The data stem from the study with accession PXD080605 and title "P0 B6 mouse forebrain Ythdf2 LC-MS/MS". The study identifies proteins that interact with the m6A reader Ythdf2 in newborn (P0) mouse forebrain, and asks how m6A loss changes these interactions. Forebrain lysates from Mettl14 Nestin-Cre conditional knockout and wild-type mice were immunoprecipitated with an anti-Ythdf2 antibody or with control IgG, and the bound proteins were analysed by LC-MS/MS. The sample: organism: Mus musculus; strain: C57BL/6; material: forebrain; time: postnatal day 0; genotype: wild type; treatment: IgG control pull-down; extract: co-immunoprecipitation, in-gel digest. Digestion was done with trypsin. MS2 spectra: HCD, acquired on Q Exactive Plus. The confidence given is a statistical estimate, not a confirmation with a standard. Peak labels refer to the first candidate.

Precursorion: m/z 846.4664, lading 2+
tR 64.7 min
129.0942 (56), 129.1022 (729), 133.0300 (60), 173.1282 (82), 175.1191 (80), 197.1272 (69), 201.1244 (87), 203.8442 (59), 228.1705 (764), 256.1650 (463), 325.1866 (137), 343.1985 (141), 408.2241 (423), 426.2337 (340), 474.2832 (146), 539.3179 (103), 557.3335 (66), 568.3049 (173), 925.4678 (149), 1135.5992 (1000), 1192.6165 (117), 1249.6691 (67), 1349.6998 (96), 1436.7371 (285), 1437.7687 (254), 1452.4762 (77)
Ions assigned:
175.1191,y1
474.2832,y3
925.4678,y7
1135.5992,y9
568.3049,y9^2+
256.1650,b2
343.1985,b3
557.3335,b5
325.1866,b3-H2O
426.2337,b4-H2O
539.3179,b5-H2O
129.1022,a1
228.1705,a2
Candidate: (cam)-VVSTLPIAHQDWLR (very low, 35%) / none of these (medium, 65%)
Neutral mass: 1690.918 Da